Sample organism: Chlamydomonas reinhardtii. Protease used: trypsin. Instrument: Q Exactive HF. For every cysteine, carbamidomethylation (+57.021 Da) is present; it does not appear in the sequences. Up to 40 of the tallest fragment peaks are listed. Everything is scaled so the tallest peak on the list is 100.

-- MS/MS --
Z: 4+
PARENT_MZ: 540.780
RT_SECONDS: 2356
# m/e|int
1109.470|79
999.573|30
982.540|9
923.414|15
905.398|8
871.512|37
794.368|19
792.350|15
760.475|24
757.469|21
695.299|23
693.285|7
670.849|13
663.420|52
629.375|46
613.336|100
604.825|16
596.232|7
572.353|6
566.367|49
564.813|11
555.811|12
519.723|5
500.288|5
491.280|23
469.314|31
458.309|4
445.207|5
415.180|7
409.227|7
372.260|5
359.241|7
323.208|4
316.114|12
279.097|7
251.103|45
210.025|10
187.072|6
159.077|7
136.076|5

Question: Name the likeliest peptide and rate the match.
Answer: DAEVVEEEHAPPPPPPPPKK, near certain

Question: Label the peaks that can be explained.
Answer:
159.077 a2
187.072 b2
316.114 b3
323.208 int PPK
372.260 y3
415.180 b4
469.314 y4
519.723 b9^2+
566.367 y5
663.420 y6
760.475 y7
1109.470 b10

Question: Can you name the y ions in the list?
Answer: y3, y4, y5, y6 and y7.

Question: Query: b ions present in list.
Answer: b2, b3, b4, b9 and b10.

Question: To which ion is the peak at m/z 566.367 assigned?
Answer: m/z 566.367 is y5: the last 5 residues (PPPKK), charge 1+.